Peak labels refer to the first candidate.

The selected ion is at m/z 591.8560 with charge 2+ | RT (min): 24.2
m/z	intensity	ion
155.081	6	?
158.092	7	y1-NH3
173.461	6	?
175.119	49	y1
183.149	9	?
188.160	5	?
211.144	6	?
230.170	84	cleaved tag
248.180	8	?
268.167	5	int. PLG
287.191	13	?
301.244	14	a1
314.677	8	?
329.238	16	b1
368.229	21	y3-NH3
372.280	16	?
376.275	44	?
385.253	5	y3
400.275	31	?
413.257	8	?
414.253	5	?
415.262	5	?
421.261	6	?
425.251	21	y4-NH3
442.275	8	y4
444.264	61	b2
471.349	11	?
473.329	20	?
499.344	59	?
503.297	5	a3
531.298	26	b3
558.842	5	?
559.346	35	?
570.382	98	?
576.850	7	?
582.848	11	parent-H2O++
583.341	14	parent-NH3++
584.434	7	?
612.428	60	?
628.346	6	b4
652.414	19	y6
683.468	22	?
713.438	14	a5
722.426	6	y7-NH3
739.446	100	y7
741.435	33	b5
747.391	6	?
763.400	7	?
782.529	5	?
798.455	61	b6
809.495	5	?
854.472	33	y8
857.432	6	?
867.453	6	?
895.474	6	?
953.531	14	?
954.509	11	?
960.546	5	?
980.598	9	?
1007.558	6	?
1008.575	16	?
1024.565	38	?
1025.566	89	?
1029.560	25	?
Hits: {"[+229.1629]-VDSPLGPLR": 0.99}
Modified residues: a TMT 6/10/11-plex tag on the N-terminus
Elemental formula: C50[13C]4H92N13[15N]O15
Precursor error: +0.3 ppm
Backbone bonds with an ion: 7 of 8
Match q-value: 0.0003
Residues whose order the peaks leave open: P7-L8

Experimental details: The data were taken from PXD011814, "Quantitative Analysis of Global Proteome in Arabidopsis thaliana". Sampled organism(s): Arabidopsis thaliana. Recorded for this sample: material: seedling. Enzyme used for proteolysis: trypsin. Mass spectrometer Q Exactive, fragmentation HCD.